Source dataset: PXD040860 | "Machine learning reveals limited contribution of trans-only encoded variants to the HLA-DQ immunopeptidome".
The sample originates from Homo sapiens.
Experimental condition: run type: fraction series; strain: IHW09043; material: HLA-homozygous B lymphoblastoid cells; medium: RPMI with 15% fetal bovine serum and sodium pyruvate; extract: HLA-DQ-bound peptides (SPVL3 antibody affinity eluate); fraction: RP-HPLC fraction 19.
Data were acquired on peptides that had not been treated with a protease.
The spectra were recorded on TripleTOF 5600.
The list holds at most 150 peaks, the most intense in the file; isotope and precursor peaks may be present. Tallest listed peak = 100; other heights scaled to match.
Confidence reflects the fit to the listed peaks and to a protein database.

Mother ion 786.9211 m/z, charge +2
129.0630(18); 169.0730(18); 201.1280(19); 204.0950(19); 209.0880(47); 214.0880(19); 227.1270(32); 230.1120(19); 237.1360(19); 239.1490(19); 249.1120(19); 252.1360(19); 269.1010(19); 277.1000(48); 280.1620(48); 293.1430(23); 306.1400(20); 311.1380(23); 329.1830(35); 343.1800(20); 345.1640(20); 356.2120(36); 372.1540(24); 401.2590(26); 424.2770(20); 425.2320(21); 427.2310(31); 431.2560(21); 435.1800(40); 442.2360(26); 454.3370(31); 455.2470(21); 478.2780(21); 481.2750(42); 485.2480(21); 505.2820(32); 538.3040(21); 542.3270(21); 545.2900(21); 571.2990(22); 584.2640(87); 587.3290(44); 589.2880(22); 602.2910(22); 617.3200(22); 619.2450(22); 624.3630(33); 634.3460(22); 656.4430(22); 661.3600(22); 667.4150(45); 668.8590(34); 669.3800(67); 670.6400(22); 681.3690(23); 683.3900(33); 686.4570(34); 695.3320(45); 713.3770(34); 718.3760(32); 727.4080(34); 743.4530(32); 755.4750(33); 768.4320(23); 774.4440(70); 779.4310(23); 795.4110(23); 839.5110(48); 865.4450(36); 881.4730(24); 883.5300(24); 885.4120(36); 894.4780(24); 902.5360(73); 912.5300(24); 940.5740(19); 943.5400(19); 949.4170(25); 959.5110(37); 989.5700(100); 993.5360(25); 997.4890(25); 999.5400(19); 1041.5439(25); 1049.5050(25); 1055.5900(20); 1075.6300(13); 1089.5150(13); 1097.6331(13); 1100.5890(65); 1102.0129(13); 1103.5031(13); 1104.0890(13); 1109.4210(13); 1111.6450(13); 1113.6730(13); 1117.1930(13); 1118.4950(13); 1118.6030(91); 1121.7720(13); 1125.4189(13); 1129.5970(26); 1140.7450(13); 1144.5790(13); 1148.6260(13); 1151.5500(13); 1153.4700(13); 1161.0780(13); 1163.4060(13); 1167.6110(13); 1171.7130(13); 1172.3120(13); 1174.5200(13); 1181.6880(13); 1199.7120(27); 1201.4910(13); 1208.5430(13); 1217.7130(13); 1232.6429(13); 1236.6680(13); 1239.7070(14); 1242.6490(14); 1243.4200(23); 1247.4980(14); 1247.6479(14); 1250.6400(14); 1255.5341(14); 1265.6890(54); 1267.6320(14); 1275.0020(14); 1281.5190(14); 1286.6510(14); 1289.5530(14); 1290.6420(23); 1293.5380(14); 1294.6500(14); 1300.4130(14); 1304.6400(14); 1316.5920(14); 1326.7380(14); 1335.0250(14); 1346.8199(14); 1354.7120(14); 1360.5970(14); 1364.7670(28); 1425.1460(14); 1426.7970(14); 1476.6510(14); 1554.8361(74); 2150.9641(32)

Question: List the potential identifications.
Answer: (-17.03)-QPVFESKLRAQSVT (99%)

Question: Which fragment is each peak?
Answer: 661.3600 [y6], 774.4440 [y7], 902.5360 [y8], 989.5700 [y9], 1118.6030 [y10], 1265.6890 [y11], 1364.7670 [y12], 209.0880 [b2], 584.2640 [b5], 634.3460 [b11^2], 1354.7120 [b12], 727.4080 [b13^2], 1100.5890 [y10-H2O], 1247.6479 [y11-H2O], 894.4780 [b8-H2O], 1250.6400 [b11-NH3], 668.8590 [b12-H2O^2], 718.3760 [b13-H2O^2], 280.1620 [a3]

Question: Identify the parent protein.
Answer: GTPase IMAP family member 5 (GIMAP5, Q96F15), residues 50 to 63.

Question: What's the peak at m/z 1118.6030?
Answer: m/z 1118.6030, ion y10, the last 10 residues (ESKLRAQSVT), charge 1+.

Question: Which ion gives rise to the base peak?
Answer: m/z: 989.5700 | Ion: y9 | Description: the last 9 residues (SKLRAQSVT), charge 1+